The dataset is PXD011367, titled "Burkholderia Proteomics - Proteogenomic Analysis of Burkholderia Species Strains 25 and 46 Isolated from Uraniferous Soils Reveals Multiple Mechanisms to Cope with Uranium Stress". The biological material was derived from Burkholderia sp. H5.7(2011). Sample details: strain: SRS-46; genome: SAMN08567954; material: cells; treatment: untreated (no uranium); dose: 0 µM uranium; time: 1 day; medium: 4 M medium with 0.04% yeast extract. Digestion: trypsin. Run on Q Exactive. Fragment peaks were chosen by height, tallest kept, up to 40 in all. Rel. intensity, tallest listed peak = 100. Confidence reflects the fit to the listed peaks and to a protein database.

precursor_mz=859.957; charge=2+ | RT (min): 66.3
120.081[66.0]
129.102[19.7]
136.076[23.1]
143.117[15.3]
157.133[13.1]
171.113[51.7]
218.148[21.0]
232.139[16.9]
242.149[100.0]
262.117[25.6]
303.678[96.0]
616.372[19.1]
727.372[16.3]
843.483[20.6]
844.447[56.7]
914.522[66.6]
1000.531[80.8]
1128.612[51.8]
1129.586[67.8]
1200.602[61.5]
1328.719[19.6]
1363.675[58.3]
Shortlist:
1) FNESIDVAVQLGIDAK, probability 0.90
PTMs: none | Matched intensity: 32% | Bonds covered: 7 of 15 | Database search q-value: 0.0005 | Source protein: Large ribosomal subunit protein uL1 (rplA, A0AAW3N8T4) | Measured neutral mass: 1717.899 Da
Assignments: 120.081 [imm. F]; 129.102 [y1-H2O]; 218.148 [y2]; 262.117 [b2]; 616.372 [y6]; 843.483 [y8]; 914.522 [y9]; 1128.612 [y11]; 1328.719 [y13]
Likely also present: AVALYAEGVADAILEGR, 2+, precursor 859.46. Ions: 171.113 [b2]; 232.139 [y2]; 242.149 [b3]; 844.447 [y8]; 1000.531 [y10]; 1363.675 [y13]